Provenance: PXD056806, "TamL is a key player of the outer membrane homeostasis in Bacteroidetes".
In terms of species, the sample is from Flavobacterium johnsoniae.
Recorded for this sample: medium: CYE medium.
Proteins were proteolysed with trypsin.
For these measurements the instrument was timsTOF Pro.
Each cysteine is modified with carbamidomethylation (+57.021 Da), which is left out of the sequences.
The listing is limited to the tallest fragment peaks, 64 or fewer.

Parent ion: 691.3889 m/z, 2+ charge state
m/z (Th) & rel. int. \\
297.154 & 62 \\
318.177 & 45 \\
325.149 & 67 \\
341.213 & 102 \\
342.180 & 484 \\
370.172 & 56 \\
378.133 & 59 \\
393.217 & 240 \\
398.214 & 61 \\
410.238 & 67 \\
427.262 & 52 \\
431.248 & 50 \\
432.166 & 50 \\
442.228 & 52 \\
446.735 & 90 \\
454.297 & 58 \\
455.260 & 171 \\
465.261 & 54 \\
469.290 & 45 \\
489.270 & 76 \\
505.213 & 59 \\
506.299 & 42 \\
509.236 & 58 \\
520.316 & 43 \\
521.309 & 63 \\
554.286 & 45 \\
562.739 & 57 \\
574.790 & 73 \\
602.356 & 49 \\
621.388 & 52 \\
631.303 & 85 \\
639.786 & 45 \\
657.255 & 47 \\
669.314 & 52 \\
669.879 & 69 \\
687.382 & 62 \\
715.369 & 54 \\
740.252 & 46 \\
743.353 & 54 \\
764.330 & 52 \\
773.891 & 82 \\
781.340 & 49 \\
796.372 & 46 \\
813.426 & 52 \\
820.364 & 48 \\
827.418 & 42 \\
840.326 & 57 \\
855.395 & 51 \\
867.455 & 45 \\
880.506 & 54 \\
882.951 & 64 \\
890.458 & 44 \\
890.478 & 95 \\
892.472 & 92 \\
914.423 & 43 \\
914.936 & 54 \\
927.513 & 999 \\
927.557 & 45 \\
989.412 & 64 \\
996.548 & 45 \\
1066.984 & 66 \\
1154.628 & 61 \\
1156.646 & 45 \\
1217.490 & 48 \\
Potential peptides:
- INNIPDIIDINK: 90%
Modifications: none
Elemental formula: C61H104N16O20
Explained intensity: 38%
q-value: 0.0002
Measured neutral mass: 1380.763 Da
Peak identities:
  325.149 b3-NH3
  342.180 b3
  455.260 b4
  489.270 y4
  554.286 internal PDIID
  602.356 y5
  813.426 y7-NH3
  927.513 y8
  1154.628 y10